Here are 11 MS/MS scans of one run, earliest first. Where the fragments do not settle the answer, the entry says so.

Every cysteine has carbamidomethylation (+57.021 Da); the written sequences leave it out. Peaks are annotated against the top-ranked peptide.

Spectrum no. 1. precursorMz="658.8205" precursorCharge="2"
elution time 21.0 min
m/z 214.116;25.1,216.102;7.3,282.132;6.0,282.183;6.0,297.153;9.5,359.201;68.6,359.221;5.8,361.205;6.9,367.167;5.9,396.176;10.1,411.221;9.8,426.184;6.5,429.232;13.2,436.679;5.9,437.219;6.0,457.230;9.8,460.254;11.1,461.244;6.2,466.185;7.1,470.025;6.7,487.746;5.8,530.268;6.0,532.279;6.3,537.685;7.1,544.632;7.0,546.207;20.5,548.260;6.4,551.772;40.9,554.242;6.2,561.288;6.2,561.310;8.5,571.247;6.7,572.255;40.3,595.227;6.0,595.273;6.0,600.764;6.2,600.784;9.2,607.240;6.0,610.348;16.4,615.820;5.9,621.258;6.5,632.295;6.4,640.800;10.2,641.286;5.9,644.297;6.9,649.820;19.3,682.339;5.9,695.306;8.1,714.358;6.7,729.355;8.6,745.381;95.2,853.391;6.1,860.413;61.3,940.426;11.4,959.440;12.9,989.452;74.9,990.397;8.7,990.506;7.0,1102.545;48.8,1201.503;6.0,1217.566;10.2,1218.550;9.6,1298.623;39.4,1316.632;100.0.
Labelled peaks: 359.201 [y3 +PSR], 460.254 [y4 +T], 561.310 [y5 +T], 745.381 [y7 +SP], 860.413 [y8 +D], 989.452 [y9 +E], 1102.545 [y10 +I], 551.772 [y10^2], 1217.566 [y11 +N[Deamidated]], 457.230 [b4], 572.255 [b5 +D], 600.764 [y11-17^2], 554.242 [b5-18], 641.286 [b6-18], 940.426 [b9-18], 429.232 [a4], 649.820 [precursor-18^2], 1316.632 [precursor]
Candidate: VN[Deamidated]IEDSPTTPSR, 0.98
Calculated mass: 1315.6256 Da
Cleavages seen: 8 of 11
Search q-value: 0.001
Species: Caulobacter vibrioides

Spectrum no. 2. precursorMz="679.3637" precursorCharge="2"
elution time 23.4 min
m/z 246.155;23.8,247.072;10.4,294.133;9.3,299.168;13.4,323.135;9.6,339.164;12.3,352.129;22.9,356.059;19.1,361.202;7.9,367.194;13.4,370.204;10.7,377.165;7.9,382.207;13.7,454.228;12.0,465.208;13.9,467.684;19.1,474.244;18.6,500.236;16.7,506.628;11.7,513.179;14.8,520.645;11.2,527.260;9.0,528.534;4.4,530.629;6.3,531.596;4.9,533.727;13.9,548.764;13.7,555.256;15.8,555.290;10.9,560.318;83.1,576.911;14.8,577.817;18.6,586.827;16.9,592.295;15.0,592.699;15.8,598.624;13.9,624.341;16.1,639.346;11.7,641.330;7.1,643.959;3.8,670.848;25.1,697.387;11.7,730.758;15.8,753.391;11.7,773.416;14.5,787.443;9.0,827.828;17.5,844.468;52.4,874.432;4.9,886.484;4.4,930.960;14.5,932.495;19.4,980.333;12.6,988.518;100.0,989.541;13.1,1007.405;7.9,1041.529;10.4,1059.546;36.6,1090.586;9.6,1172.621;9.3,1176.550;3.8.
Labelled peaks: 560.318 [y6], 787.443 [y8 +NI], 844.468 [y9 +G], 988.518 [y11 +GS], 1059.546 [y12 +A], 1172.621 [y13 +I], 586.827 [y13^2], 299.168 [b3 +ANI], 370.204 [b4 +A], 1041.529 [y12-18], 577.817 [y13-18^2], 670.848 [precursor-17^2]
Candidate: ANIAGSGNITVAGGR, 0.85
Calculated mass: 1356.7110 Da
Cleavages seen: 6 of 14
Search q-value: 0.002
Species: Caulobacter vibrioides

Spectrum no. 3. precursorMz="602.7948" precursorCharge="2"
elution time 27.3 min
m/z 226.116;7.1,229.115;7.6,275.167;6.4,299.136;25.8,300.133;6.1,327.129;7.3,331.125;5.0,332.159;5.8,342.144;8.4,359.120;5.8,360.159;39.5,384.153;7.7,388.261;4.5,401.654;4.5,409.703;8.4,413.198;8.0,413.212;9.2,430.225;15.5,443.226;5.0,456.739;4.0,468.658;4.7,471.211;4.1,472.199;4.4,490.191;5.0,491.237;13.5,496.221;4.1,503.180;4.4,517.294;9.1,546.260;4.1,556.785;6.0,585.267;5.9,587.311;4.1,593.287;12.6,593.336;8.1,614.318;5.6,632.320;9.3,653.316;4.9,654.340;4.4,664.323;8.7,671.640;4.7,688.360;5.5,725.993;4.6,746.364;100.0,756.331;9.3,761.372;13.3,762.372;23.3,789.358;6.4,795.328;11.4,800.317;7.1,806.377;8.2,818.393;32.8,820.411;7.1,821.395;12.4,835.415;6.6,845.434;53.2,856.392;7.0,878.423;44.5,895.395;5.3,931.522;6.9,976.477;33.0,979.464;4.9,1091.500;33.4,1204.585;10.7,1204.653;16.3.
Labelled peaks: 275.167 [y3 +AGK], 388.261 [y4 +L], 517.294 [y5 +Q[Deamidated]], 632.320 [y6 +D], 746.364 [y7 +N], 845.434 [y8 +V], 976.477 [y9 +M], 1091.500 [y10 +D], 546.260 [y10^2], 229.115 [b2 +ID], 360.159 [b3 +M], 614.318 [y6-18], 342.144 [b3-18], 800.317 [b7-17], 332.159 [a3], 1204.585 [precursor], 359.120 [internal-NDQ[Deamidated]], 472.199 [internal-NDQ[Deamidated]L]
Candidate: IDMVNDQ[Deamidated]LAGK, 0.98
Calculated mass: 1203.5805 Da
Cleavages seen: 8 of 10
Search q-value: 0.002
Species: Caulobacter vibrioides

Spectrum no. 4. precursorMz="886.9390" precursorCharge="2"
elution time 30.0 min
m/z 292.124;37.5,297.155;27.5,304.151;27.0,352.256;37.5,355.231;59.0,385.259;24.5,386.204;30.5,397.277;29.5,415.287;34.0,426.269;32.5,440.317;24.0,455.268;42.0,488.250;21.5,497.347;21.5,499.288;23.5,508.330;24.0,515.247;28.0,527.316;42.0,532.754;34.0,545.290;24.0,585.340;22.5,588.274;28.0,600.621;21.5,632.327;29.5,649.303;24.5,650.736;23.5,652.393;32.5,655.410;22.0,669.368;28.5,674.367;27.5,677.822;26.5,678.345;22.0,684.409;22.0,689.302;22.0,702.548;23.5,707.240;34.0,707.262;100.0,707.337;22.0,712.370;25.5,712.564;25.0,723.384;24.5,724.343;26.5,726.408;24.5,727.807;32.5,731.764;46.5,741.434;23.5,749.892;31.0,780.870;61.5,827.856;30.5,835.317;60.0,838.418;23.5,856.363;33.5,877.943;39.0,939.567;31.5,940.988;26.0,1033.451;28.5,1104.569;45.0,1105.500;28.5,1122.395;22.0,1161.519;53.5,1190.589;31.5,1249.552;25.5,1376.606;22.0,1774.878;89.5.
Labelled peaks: 835.317 [y7], 1033.451 [y9 +VV], 1161.519 [y11 +GA], 1376.606 [y14 +AGS], 780.870 [y16^2 +IA], 397.277 [b4], 877.943 [precursor-18^2]
Candidate: VLIAAGSGAVVQ[Deamidated]PCGGCR, 0.40

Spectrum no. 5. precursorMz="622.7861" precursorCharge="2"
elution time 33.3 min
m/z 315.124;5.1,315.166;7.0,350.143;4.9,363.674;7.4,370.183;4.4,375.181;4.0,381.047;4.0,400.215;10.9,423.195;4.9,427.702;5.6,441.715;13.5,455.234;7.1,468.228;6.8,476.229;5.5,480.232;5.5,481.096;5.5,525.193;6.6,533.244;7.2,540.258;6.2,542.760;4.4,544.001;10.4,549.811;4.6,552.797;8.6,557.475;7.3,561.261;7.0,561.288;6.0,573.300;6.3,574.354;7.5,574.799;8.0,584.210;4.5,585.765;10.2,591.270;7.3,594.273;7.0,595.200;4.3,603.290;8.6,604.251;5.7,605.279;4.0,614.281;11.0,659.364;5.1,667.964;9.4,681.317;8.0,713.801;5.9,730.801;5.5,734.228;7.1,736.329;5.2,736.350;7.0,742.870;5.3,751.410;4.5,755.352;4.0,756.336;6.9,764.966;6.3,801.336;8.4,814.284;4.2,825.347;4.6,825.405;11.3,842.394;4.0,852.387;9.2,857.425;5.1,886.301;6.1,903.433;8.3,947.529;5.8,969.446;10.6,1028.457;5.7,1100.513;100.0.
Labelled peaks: 375.181 [y4], 561.261 [y5 +W], 755.352 [y7 +GH], 1100.513 [y10 +PTF], 594.273 [y11^2 +S], 969.446 [b9], 852.387 [b8-18], 476.229 [b9-18^2], 540.258 [b11-18^2], 614.281 [precursor-17^2], 480.232 [internal-GHWV]
Candidate: GSPTFGHWVGAE, 0.98
Calculated mass: 1243.5622 Da
Cleavages seen: 6 of 11
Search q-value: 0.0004
Species: Caulobacter vibrioides

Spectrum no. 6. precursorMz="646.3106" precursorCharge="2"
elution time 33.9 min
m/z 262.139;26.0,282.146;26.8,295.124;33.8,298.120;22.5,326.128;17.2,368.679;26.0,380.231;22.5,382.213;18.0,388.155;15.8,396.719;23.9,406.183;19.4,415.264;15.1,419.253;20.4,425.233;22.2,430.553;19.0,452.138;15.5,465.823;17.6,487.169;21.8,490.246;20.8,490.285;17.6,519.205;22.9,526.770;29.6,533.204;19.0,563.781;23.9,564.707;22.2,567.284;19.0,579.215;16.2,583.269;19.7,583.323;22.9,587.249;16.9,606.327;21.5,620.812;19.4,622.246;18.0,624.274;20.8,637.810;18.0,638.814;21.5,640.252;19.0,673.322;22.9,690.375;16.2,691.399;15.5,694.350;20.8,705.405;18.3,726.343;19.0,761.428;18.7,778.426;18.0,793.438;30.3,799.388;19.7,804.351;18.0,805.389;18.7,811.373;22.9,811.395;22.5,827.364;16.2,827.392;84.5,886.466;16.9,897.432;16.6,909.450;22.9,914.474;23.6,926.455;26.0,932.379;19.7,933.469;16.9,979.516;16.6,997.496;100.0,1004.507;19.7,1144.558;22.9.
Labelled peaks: 295.124 [y2 +FE], 583.323 [b6], 827.392 [b8 +ED], 926.455 [b9 +V], 997.496 [b10 +A], 1144.558 [b11 +F], 380.231 [b4-18], 694.350 [b7-18], 637.810 [precursor-17^2]
Candidate: QLVGQGEDVAFE, 0.55

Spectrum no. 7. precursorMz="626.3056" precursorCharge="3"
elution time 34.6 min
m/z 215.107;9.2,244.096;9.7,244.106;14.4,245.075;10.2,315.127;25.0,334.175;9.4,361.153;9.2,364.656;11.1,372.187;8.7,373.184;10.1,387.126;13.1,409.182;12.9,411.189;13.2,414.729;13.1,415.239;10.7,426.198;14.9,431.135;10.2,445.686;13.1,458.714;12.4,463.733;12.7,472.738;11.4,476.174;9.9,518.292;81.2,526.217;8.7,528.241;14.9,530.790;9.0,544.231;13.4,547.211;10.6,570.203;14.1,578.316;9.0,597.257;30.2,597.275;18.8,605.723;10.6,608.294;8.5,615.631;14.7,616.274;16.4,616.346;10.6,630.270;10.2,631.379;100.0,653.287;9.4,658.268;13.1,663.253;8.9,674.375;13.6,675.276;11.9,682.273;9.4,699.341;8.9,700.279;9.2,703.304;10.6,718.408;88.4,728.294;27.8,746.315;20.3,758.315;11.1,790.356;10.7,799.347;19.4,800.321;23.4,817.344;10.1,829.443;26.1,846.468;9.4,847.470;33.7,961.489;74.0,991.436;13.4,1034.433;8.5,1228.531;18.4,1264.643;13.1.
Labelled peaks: 518.292 [y4], 631.379 [y5 +I], 718.408 [y6 +S], 846.468 [y7 +Q], 961.489 [y8 +D], 530.790 [y9^2 +V], 528.241 [b6], 746.315 [b8 +SM], 817.344 [b9 +A], 829.443 [y7-17], 414.729 [y7-18^2], 472.738 [y8-17^2], 597.257 [b7-18], 728.294 [b8-18], 799.347 [b9-18], 800.321 [b9-17], 1228.531 [b13-18], 361.153 [internal-ASMA]
Candidate: AAAQDASMAVDQSIETIR, 0.90
Calculated mass: 1875.8996 Da
Cleavages seen: 8 of 17
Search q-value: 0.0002
Species: Caulobacter vibrioides

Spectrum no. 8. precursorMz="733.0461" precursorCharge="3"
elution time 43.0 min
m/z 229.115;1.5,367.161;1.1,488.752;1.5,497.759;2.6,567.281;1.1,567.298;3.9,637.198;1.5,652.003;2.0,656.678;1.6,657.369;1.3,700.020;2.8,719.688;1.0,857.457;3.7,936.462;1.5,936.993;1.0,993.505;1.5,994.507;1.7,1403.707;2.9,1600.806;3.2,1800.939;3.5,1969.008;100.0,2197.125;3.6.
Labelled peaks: 567.298 [y5], 993.505 [y9], 1600.806 [y14], 857.457 [y15^2 +L], 1800.939 [y16 +S], 1969.008 [y18 +PA], 700.020 [y19^3 +E], 229.115 [b2 +VE], 488.752 [y9-17^2], 936.462 [b9-18], 2197.125 [precursor], 994.507 [y9 isotope]
Candidate: VEPASLDQ[Deamidated]LLHPTIDPSAHR, 0.70

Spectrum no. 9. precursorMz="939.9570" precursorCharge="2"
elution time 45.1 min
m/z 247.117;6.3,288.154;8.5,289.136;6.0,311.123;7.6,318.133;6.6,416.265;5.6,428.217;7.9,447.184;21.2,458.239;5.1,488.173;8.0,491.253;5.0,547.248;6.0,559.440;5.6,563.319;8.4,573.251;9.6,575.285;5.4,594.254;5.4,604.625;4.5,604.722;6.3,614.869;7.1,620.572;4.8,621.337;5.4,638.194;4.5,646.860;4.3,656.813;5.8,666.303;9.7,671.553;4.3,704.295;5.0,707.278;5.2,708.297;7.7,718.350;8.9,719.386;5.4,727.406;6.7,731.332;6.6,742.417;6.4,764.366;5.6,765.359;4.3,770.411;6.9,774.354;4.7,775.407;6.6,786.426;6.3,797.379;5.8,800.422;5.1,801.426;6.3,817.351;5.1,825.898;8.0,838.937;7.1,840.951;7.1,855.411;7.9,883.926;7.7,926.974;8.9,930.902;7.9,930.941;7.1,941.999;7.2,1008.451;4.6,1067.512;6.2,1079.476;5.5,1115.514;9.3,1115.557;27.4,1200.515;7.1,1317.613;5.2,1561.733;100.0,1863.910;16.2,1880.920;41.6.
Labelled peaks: 416.265 [y3 +IQR], 800.422 [y7], 1115.557 [y10 +PM[Oxidation]A], 1317.613 [y12 +SD], 1561.733 [y14 +PF], 764.366 [b7], 1008.451 [b9 +PM[Oxidation]], 1079.476 [b10 +A], 930.941 [precursor-18^2]
Candidate: LGFPFSDPM[Oxidation]AEGPTIQR, 0.50

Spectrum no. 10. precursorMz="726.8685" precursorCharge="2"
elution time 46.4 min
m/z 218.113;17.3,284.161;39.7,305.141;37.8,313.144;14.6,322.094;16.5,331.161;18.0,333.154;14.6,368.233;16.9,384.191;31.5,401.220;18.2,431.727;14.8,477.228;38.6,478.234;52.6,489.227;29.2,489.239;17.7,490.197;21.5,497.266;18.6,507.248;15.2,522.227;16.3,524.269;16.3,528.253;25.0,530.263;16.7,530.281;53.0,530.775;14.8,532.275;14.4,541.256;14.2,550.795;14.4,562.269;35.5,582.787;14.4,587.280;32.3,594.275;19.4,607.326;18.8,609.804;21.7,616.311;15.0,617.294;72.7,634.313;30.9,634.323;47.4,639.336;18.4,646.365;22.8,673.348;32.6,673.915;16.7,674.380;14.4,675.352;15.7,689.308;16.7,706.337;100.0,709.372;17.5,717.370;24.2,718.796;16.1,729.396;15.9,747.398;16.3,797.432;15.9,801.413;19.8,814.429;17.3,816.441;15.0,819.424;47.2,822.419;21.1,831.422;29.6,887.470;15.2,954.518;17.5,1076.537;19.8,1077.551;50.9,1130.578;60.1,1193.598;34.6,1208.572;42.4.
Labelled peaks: 218.113 [y2 +AQ], 305.141 [y3 +S], 477.228 [y5 +TA], 706.337 [y7 +TQ], 819.424 [y8 +L], 634.323 [b6], 747.398 [b7 +L], 1077.551 [b10 +TQT], 587.280 [y6-18], 689.308 [y7-17], 801.413 [y8-18], 284.161 [b3-18], 616.311 [b6-18], 617.294 [b6-17], 729.396 [b7-18], 831.422 [b8-17], 1130.578 [b11-18], 331.161 [internal-TQT], 333.154 [internal-FNA]
Candidate: STLFNALTQTASAQ, 0.90
Calculated mass: 1451.7256 Da
Cleavages seen: 6 of 13
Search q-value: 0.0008
Species: Caulobacter vibrioides

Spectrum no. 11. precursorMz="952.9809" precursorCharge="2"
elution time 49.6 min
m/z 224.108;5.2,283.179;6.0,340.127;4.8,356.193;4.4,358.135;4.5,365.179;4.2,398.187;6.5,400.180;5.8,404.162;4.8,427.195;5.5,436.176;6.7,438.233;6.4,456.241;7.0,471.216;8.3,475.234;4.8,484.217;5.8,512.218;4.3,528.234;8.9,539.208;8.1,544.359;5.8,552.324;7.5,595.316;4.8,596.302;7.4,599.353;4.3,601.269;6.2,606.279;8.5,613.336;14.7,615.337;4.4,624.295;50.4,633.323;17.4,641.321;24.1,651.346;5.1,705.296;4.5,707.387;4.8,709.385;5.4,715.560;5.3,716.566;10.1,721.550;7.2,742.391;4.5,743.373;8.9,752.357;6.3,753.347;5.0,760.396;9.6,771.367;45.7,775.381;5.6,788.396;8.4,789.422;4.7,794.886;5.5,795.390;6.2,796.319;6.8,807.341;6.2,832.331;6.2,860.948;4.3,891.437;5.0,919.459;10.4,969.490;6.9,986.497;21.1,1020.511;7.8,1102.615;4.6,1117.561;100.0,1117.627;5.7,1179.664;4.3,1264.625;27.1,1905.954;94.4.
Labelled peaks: 707.387 [y7], 919.459 [y9 +PD], 1020.511 [y10 +T], 1117.561 [y11 +P], 1264.625 [y12 +F], 775.381 [y15^2 +DGI], 356.193 [b4], 471.216 [b5 +D], 528.234 [b6 +G], 641.321 [b7 +I], 788.396 [b8 +F], 986.497 [b10 +PT], 794.886 [y16-18^2], 795.390 [y16-17^2], 624.295 [b7-17], 771.367 [b8-17], 760.396 [a8], 400.180 [internal-NLGD]
Candidate: ANLGDGIFPTPDYLAAGGR, 0.90
Calculated mass: 1903.9428 Da
Cleavages seen: 8 of 18
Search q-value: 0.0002
Species: Caulobacter vibrioides

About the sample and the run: Source organism: Caulobacter vibrioides NA1000. Periplasmic/OM extraction with Zwittergent, FASP digestion with trypsin or trypsin/Glu-C, nanoElute C18 column, timsTOF Pro PASEF, Mascot search. Digestion was done with trypsin. Tandem mass spectra were obtained on timsTOF Pro.